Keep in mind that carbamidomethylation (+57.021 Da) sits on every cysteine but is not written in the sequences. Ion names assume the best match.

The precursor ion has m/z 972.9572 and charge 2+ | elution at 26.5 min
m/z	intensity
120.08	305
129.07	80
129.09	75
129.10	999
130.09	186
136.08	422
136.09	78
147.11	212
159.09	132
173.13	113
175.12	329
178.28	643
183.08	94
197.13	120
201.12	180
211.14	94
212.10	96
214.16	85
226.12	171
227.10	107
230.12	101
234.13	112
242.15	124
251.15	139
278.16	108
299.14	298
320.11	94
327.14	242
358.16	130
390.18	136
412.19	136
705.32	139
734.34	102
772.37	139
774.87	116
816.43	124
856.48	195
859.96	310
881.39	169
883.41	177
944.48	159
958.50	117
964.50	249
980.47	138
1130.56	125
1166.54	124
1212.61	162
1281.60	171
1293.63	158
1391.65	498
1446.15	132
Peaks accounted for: 175.12 y1 | 881.39 y7 | 980.47 y8 | 1166.54 y9 | 1391.65 y11 | 327.14 b2 | 299.14 a2 | 412.19 int. PQW | 120.08 imm F | 136.08 imm Y | 159.09 imm W
Proposed peptide: YYVQPQWVFDCVNAR (very strong, 99%)
Mods: only the fixed ones
Precursor mass error: +0.5 ppm
Explained intensity: 29%
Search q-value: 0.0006
Taxon: Mus musculus
Neutral mass: 1943.900 Da

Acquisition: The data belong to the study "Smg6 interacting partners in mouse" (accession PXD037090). Sample organism: Mus musculus. Conditions of this sample: material: chromatoid body from testis; genotype: Smg6 germ-cell conditional knockout (Ngn3-Cre); extract: DDX4 immunoprecipitation (chromatoid body isolation). Protease for the digest: trypsin. Fragmentation by HCD; spectra measured on LTQ Orbitrap Elite.